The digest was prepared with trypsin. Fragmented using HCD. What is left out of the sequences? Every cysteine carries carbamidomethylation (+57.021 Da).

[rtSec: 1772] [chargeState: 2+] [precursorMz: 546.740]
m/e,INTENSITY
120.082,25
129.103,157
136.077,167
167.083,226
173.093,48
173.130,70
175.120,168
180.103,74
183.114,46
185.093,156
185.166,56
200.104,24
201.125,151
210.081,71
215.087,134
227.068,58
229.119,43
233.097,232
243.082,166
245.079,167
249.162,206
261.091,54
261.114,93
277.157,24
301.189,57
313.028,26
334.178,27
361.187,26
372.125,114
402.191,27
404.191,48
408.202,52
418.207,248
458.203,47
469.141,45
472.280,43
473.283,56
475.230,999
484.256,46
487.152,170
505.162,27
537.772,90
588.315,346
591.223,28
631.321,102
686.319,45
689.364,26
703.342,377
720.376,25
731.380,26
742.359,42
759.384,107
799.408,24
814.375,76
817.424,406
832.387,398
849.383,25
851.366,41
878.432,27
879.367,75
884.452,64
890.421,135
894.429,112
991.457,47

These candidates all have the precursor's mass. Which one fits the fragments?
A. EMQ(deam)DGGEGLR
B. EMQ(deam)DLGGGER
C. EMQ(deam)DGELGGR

The answer is B. Tally of matched b and y ions: 6 for A, 9 for B and 6 for C.

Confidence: 99%
Matched peaks:
175.120,y1
361.187,y3
418.207,y4
475.230,y5
588.315,y6
703.342,y7
832.387,y8
261.091,b2
505.162,b4
458.203,y5-NH3
686.319,y7-NH3
814.375,y8-H2O
243.082,b2-H2O
372.125,b3-H2O
487.152,b4-H2O
233.097,a2
201.125,internal DL-CO
229.119,internal DL
245.079,internal Q(deam)D